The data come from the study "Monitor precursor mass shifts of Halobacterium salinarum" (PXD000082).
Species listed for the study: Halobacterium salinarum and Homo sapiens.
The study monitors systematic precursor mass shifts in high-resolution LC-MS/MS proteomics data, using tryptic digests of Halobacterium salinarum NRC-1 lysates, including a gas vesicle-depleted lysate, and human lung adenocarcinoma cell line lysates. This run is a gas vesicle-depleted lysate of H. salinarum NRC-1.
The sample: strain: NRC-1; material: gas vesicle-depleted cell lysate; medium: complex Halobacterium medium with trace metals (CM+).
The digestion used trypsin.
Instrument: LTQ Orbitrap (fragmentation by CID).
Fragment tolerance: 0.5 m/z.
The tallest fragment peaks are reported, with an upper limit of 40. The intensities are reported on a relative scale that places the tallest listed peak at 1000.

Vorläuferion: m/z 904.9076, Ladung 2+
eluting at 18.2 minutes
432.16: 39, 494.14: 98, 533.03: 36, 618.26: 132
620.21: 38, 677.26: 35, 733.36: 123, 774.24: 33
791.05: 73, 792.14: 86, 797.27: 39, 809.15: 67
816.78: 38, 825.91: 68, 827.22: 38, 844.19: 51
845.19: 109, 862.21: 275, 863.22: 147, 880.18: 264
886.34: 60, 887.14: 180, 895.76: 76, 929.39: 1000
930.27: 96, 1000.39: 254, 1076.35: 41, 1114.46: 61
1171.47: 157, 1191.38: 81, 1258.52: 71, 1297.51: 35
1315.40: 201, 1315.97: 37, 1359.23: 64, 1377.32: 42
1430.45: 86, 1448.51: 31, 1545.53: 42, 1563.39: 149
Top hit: TGGYDGSGNAPVDSVADAR (confident)
Mods: none | Elemental formula: C73H113N23O31 | Monoisotopic mass: 1807.7973 Da | Error: +1.9 ppm | Matched intensity: 82% | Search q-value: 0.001 | Source protein: N5-carboxyaminoimidazole ribonucleotide synthase (purK, A0A510N558) | Protein's organism: Halobacterium salinarum
What each peak is:
  432.16 y4
  494.14 b5
  533.03 b6-H2O
  618.26 y6
  620.21 b7-H2O
  677.26 b8-H2O
  733.36 y7
  791.05 b9-H2O
  792.14 b9-NH3
  797.27 y16²⁺
  809.15 b9
  816.78 y17-H2O²⁺
  825.91 y17²⁺
  845.19 y18-H2O²⁺
  862.21 b10-H2O
  880.18 b10
  895.76 prec-H2O²⁺
  929.39 y9
  930.27 y9 isotope
  1000.39 y10
  1076.35 b12
  1114.46 y11
  1171.47 y12
  1191.38 b13
  1258.52 y13
  1297.51 y14-H2O
  1315.40 y14
  1430.45 y15 or b16-H2O
  1448.51 b16
  1545.53 b17-H2O